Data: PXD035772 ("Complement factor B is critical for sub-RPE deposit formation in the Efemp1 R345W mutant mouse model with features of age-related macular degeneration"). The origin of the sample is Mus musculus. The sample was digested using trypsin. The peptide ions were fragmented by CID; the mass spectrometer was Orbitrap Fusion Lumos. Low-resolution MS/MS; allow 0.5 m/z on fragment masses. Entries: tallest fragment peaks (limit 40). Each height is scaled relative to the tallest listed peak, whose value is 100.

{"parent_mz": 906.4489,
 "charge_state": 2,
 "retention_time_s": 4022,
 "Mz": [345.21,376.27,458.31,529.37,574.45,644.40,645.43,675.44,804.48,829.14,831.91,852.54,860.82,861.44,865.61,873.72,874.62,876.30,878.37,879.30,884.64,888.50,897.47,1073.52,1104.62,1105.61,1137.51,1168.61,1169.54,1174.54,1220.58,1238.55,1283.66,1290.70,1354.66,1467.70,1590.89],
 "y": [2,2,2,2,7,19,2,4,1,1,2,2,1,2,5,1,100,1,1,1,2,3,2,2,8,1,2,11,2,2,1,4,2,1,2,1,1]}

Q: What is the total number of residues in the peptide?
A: It contains 12 residues.

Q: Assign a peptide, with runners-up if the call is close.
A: [TMT6plex]-DIADGC[Carbamidomethyl]M[Oxidation]ETPTK[TMT6plex] [almost certain, 99%]

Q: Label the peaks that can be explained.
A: 345.21: b1, 376.27: y1, 458.31: b2, 529.37: b3, 574.45: y3, 644.40: b4, 645.43: b4 13C, 675.44: y4, 804.48: y5, 861.44: b6, 897.47: parent-H2O++, 1137.51: b8, 1168.61: y8, 1169.54: y8 13C, 1220.58: b9-H2O, 1238.55: b9